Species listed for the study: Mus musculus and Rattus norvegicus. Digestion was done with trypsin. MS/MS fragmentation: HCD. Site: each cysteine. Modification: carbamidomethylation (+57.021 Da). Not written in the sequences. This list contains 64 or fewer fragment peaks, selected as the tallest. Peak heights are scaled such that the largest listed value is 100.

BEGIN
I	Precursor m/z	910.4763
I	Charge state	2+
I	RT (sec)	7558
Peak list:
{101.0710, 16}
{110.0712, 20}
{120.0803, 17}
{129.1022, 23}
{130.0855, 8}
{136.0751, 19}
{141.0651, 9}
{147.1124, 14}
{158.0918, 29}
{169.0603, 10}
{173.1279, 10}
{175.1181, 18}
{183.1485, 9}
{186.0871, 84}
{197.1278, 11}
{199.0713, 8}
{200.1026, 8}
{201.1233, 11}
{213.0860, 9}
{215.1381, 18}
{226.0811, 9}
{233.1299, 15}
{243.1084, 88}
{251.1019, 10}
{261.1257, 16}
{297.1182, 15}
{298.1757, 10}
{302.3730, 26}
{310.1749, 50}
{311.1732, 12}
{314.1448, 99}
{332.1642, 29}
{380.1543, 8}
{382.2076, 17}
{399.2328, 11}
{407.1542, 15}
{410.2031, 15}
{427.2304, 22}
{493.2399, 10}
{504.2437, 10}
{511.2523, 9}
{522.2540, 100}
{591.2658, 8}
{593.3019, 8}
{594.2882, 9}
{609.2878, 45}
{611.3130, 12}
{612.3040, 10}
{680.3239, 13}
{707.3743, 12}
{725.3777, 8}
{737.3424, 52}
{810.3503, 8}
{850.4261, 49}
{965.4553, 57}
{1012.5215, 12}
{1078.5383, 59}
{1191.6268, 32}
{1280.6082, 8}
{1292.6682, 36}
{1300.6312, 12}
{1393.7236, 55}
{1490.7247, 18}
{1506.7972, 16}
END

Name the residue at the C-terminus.
It is lysine (K).

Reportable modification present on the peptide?
No reportable modification.

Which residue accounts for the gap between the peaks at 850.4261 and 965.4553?
Gap 115.0292: aspartate (D), residue mass 115.0269.

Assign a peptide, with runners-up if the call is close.
NAGALTTLLDLGASPDYK (prob. 99%)

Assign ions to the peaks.
| m/z | ion |
|---|---|
| 147.1124 | y1 |
| 310.1749 | y2 |
| 522.2540 | y4 |
| 609.2878 | y5 |
| 680.3239 | y6 |
| 737.3424 | y7 |
| 850.4261 | y8 |
| 965.4553 | y9 |
| 1078.5383 | y10 |
| 1191.6268 | y11 |
| 1292.6682 | y12 |
| 1393.7236 | y13 |
| 1506.7972 | y14 |
| 186.0871 | b2 |
| 243.1084 | b3 |
| 314.1448 | b4 |
| 427.2304 | b5 |
| 129.1022 | y1-H2O |
| 130.0855 | y1-NH3 |
| 504.2437 | y4-H2O |
| 169.0603 | b2-NH3 |
| 226.0811 | b3-NH3 |
| 297.1182 | b4-NH3 |
| 410.2031 | b5-NH3 |
| 511.2523 | b6-NH3 |
| 611.3130 | b7-H2O |
| 725.3777 | b8-NH3 |
| 158.0918 | a2 |
| 399.2328 | a5 |
| 197.1278 | int. LT-H2O |
| 200.1026 | int. AGA |
| 213.0860 | int. PD |
| 215.1381 | int. LT |
| 136.0751 | imm Y |
| 311.1732 | y2 M+1 |